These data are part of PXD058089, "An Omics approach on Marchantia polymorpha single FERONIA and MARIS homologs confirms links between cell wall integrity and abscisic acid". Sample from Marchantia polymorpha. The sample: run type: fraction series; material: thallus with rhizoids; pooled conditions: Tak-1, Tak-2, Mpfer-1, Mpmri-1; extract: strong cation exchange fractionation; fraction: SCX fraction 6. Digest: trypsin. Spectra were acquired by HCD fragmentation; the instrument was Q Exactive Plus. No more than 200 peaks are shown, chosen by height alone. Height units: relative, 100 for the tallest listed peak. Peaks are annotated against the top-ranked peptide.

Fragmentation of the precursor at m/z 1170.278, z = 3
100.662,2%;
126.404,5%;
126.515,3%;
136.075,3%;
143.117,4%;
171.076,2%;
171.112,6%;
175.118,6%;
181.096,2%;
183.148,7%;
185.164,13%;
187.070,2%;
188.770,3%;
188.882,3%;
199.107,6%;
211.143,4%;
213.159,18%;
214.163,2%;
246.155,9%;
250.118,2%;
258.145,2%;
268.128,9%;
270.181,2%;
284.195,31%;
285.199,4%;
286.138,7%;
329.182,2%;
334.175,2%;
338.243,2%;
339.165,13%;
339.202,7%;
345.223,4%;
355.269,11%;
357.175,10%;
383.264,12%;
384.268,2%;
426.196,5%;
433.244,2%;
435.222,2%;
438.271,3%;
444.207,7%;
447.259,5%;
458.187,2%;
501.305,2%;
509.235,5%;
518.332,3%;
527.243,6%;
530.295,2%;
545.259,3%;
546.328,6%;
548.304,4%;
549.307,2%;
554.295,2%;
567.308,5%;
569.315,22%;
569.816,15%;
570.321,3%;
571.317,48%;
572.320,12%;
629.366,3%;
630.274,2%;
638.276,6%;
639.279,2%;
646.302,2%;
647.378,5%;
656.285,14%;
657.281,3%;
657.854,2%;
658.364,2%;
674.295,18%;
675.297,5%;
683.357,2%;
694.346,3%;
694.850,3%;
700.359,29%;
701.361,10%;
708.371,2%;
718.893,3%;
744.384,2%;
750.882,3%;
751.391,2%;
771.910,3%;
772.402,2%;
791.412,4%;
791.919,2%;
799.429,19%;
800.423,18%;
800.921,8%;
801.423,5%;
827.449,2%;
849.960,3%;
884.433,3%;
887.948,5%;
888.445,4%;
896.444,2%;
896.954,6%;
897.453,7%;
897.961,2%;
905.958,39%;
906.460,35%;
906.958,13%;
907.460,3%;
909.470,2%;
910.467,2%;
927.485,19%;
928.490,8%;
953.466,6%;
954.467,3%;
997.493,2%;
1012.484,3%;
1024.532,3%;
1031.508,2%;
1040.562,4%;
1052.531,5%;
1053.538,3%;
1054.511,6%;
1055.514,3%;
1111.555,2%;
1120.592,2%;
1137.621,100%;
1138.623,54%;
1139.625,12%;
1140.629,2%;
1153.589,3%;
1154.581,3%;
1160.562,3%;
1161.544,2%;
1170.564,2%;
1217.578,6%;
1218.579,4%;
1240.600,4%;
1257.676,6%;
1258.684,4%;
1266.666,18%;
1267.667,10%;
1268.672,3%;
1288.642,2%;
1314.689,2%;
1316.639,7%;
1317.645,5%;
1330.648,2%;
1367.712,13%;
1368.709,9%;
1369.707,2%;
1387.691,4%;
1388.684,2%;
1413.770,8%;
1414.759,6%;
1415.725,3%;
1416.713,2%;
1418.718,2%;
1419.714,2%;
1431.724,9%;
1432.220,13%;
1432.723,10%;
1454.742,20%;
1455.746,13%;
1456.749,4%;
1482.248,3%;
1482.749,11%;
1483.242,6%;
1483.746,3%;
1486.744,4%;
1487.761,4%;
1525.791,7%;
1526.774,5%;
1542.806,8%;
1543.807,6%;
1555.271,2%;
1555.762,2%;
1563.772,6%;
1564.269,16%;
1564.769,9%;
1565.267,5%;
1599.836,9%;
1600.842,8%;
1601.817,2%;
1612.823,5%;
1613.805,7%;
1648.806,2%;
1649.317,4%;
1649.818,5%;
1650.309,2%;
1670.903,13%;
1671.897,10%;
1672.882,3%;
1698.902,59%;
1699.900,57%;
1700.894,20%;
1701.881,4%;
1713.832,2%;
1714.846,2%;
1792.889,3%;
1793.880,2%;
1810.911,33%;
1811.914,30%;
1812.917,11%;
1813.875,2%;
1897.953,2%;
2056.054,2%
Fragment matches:
1137.62 → y10
1698.90 → b16
1699.90 → b16 M+1
1138.62 → y10 M+1
571.32 → y5
905.96 → y17^2
906.46 → y17^2 M+1
1810.91 → y17
284.20 → b3
1811.91 → y17 M+1
700.36 → y6
569.32 → y10^2
1454.74 → y13
1700.89 → b16 M+2
799.43 → y7
927.49 → y8
213.16 → b2
1266.67 → y11
1564.27 → y29^2 M+1
569.82 → y10^2 M+1
1367.71 → y12
1670.90 → a16
1455.75 → y13 M+1
339.17 → QVE-H2O internal
906.96 → y17^2 M+2
185.16 → a2
1432.22 → y27^2 M+1
1139.63 → y10 M+2
383.26 → b4
572.32 → y5 M+1
1482.75 → y28^2 M+1
355.27 → a4
1812.92 → y17 M+2
1671.90 → a16 M+1
357.18 → QVE internal
1432.72 → y27^2 M+2
701.36 → y6 M+1
1267.67 → y11 M+1
1599.84 → b15
1368.71 → y12 M+1
268.13 → GVE-H2O internal
246.16 → y2
1431.72 → y27^2
1564.77 → y29^2 M+2
1413.77 → b13
928.49 → y8 M+1
1542.81 → b14
1600.84 → b15 M+1
339.20 → PIQ internal
444.21 → PTSAS internal
897.45 → y17-NH3^2
1525.79 → y14
286.14 → GVE internal
183.15 → PI-CO internal
199.11 → TP internal
1543.81 → b14 M+1
175.12 → y1
171.11 → VA internal
896.95 → y17-H2O^2
1257.68 → b11
1483.24 → y28^2 M+2
1563.77 → y29^2
546.33 → b5
1612.82 → y15
1565.27 → y29^2 M+3
647.38 → b6
567.31 → PIQVE internal
345.22 → y3
1040.56 → y9
285.20 → b3 M+1
211.14 → PI internal
1258.68 → b11 M+1
791.41 → b15-H2O^2
1456.75 → y13 M+2
143.12 → VA-CO internal
629.37 → b6-H2O
1482.25 → y28^2
1268.67 → y11 M+2
849.96 → b16^2
1483.75 → y28^2 M+3
907.46 → y17^2 M+3
1792.89 → y17-H2O
518.33 → a5
570.32 → y10^2 M+2
136.08 → immonium Y
771.91 → b14^2
438.27 → PIQV internal
270.18 → VAV internal
334.18 → AVY internal
791.92 → b15-H2O^2 M+1
1369.71 → y12 M+2
1120.59 → y10-NH3
1314.69 → b12
1793.88 → y17-H2O M+1
1555.27 → y29-NH3^2
435.22 → AVYT internal
910.47 → y8-NH3
657.85 → b12^2
384.27 → b4 M+1
897.96 → y17-NH3^2 M+1
554.30 → y5-NH3
181.10 → TP-H2O internal
909.47 → y8-H2O
433.24 → VAVY internal
1555.76 → y29-NH3^2 M+1
214.16 → b2 M+1
187.07 → EG internal
1140.63 → y10 M+3
Sequence: LVAVYTPIREDGVEGVPTSASTEPIQVEPEVAR, 99%
Elemental formula: C154H250N40O53 | Theoretical neutral mass: 3507.8097 Da | Matched intensity: 78% | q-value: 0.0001 | From protein: Ig-like domain-containing protein (MARPO_0023s0068, A0A2R6XCJ3) | Neutral mass: 3507.812 Da | Order not shown by the fragments: L1-V2, P7-D11, P17-T18, P29-E30